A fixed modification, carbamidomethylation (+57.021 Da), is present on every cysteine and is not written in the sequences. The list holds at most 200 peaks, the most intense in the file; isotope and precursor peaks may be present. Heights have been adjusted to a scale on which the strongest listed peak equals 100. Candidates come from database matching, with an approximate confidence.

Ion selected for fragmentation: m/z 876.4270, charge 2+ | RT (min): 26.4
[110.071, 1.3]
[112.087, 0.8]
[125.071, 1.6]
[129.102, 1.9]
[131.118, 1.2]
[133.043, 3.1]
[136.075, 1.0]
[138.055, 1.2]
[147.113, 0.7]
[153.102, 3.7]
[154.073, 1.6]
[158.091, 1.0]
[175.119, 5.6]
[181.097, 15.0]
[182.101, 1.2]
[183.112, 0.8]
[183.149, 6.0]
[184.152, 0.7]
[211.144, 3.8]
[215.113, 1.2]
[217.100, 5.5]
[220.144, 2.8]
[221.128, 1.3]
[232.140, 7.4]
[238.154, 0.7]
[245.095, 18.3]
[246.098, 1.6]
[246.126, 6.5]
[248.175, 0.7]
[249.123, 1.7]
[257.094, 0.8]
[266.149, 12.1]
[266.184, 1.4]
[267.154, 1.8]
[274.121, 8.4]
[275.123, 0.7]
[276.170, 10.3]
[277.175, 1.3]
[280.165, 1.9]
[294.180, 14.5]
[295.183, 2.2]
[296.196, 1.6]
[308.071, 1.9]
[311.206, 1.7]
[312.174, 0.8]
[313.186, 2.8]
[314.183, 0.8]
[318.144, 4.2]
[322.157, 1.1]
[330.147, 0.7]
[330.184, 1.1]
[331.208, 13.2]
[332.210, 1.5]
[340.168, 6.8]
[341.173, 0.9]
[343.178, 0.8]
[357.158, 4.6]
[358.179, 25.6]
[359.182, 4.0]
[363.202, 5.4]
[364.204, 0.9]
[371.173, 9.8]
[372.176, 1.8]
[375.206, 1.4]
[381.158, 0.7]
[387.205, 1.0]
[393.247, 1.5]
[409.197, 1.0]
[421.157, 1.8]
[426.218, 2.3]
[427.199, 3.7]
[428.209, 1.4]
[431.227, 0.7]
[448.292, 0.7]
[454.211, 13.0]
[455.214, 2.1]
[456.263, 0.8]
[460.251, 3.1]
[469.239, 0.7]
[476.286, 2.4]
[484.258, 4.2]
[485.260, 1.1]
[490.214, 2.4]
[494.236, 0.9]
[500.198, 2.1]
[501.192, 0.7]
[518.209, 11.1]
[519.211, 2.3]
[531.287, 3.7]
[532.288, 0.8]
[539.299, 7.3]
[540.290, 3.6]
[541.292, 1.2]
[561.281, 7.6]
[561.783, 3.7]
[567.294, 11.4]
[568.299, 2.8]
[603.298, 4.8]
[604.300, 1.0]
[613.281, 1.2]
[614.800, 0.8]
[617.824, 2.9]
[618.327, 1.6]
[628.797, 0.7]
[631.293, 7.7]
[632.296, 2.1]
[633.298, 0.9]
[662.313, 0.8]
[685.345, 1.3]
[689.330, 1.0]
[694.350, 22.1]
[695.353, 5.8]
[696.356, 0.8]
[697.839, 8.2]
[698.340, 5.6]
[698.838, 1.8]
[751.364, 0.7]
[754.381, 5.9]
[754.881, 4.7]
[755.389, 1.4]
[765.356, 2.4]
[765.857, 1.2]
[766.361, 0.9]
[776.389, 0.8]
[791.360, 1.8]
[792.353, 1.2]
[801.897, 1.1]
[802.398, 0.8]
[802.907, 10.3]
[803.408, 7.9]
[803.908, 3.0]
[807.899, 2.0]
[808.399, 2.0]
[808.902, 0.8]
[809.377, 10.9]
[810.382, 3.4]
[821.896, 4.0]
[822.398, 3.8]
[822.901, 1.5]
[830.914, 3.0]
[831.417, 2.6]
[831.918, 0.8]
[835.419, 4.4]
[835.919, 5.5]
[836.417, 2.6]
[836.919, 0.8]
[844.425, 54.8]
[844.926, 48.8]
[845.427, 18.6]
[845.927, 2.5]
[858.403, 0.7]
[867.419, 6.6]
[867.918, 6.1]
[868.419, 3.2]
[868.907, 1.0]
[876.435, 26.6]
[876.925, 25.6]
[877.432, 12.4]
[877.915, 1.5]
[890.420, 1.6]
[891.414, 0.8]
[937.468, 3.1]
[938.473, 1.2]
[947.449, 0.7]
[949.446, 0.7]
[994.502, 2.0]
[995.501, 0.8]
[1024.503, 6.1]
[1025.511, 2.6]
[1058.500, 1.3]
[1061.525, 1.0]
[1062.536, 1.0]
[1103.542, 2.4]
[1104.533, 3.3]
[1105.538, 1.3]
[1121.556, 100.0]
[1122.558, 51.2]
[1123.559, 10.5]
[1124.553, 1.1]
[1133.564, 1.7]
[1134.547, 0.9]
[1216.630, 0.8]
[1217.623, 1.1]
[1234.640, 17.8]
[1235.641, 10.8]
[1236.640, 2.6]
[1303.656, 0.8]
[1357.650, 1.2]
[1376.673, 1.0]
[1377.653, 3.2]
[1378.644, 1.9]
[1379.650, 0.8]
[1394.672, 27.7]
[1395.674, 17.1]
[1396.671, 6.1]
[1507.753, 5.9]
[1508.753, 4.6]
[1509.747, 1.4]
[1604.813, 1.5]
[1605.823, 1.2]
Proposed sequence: M(ox)PICLPSKDYAEVGR (99%)
Mods: oxidation on M1; Precursor error: +0.7 ppm; Species: Homo sapiens; Order taken from the database: none
Peak assignments:
m/z 175.12: y1 +R
m/z 232.14: y2 +G
m/z 331.21: y3 +V
m/z 460.25: y4 +E
m/z 531.29: y5 +A
m/z 694.35: y6 +Y
m/z 809.38: y7 +D
m/z 937.47: y8 +K
m/z 469.24: y8^2
m/z 1024.50: y9 +S
m/z 1121.56: y10 +P
m/z 561.28: y10^2
m/z 1234.64: y11 +L
m/z 617.82: y11^2
m/z 1394.67: y12 +C
m/z 697.84: y12^2
m/z 1507.75: y13 +I
m/z 754.38: y13^2
m/z 1604.81: y14 +P
m/z 802.91: y14^2
m/z 245.10: b2 +M(ox)P
m/z 358.18: b3 +I
m/z 518.21: b4 +C
m/z 631.29: b5 +L
m/z 1058.50: b9
m/z 158.09: y1-NH3
m/z 215.11: y2-NH3
m/z 314.18: y3-NH3
m/z 791.36: y7-H2O
m/z 792.35: y7-NH3
m/z 1103.54: y10-H2O
m/z 1104.53: y10-NH3
m/z 1216.63: y11-H2O
m/z 1217.62: y11-NH3
m/z 1377.65: y12-NH3
m/z 689.33: y12-NH3^2
m/z 181.10: b2-CH4SO
m/z 294.18: b3-CH4SO
m/z 340.17: b3-H2O
m/z 454.21: b4-CH4SO
m/z 500.20: b4-H2O
m/z 567.29: b5-CH4SO
m/z 613.28: b5-H2O
m/z 994.50: b9-CH4SO
m/z 1357.65: b12-CH4SO
m/z 217.10: a2
m/z 330.18: a3
m/z 490.21: a4
m/z 603.30: a5
m/z 844.43: precursor-CH4SO^2
m/z 867.42: precursor-H2O^2
m/z 183.15: internal-PI-CO
m/z 211.14: internal-PI
m/z 246.13: internal-IC-CO
m/z 274.12: internal-IC
m/z 313.19: internal-PSK
m/z 371.17: internal-PIC
m/z 387.21: internal-ICL
m/z 484.26: internal-PICL
m/z 662.31: internal-PSKDYA
m/z 112.09: imm. R-NH3
m/z 133.04: imm. C(cam)
m/z 136.08: imm. Y
m/z 182.10: b2-CH4SO isotope
m/z 184.15: internal-PI-CO isotope
m/z 246.10: b2 isotope
m/z 275.12: internal-IC isotope
m/z 295.18: b3-CH4SO isotope
m/z 332.21: y3 isotope
m/z 341.17: b3-H2O isotope
m/z 359.18: b3 isotope
m/z 372.18: internal-PIC isotope
m/z 455.21: b4-CH4SO isotope
m/z 485.26: internal-PICL isotope
m/z 519.21: b4 isotope
m/z 532.29: y5 isotope
m/z 561.78: y10^2 isotope
m/z 568.30: b5-CH4SO isotope
m/z 604.30: a5 isotope
m/z 618.33: y11^2 isotope
m/z 632.30: b5 isotope
m/z 633.30: b5 2nd isotope
m/z 695.35: y6 isotope
m/z 696.36: y6 2nd isotope
m/z 698.34: y12^2 isotope
m/z 698.84: y12^2 2nd isotope
m/z 754.88: y13^2 isotope
m/z 755.39: y13^2 2nd isotope
m/z 803.41: y14^2 isotope
m/z 803.91: y14^2 2nd isotope
m/z 810.38: y7 isotope
m/z 844.93: precursor-CH4SO^2 isotope
m/z 845.43: precursor-CH4SO^2 2nd isotope
m/z 845.93: precursor-CH4SO^2 3rd isotope
m/z 867.92: precursor-H2O^2 isotope
m/z 868.42: precursor-H2O^2 2nd isotope
m/z 938.47: y8 isotope
m/z 995.50: b9-CH4SO isotope
m/z 1025.51: y9 isotope
m/z 1105.54: y10-NH3 isotope
m/z 1122.56: y10 isotope
m/z 1123.56: y10 2nd isotope
m/z 1124.55: y10 3rd isotope
m/z 1235.64: y11 isotope
m/z 1236.64: y11 2nd isotope
m/z 1395.67: y12 isotope
m/z 1396.67: y12 2nd isotope
m/z 1508.75: y13 isotope
m/z 1509.75: y13 2nd isotope
m/z 1605.82: y14 isotope

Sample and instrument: Sample from Homo sapiens. Sample details: material: urine; clinical group: healthy; extract: protein fraction (ultrafiltration retentate, digested); fraction: fraction 6; method: LC-MS/MS, Q Exactive. For these spectra the fragmentation method was HCD.